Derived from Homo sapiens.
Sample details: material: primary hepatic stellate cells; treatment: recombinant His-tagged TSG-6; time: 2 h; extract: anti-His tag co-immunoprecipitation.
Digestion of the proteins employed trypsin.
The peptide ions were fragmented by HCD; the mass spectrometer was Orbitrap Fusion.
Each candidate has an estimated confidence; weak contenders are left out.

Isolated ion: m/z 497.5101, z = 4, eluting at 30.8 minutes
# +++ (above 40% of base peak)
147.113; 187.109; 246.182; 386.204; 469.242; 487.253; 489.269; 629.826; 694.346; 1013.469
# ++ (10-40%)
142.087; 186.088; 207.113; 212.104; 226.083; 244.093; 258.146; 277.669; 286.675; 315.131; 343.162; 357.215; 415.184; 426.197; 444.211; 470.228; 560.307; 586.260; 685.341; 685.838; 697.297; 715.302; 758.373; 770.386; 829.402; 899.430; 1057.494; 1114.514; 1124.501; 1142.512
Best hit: AK[Carboxymethyl]QTLENERGELANEVK
P(correct): 70%
Close rivals: anything else [30%]
Observed mass: 1986.011 Da
Assigned peaks:
y1	147.113
int AN	186.088
int EN-H2O	226.083
int EN	244.093
y2	246.182
b2	258.146
int ANE	315.131
int NEV	343.162
y3-H2O	357.215
b3	386.204
b4-H2O	469.242
b4-NH3	470.228
b4	487.253
y4	489.269
y5	560.307
y11 2+	629.826
y12-H2O 2+	685.341
y12-NH3 2+	685.838
y12 2+	694.346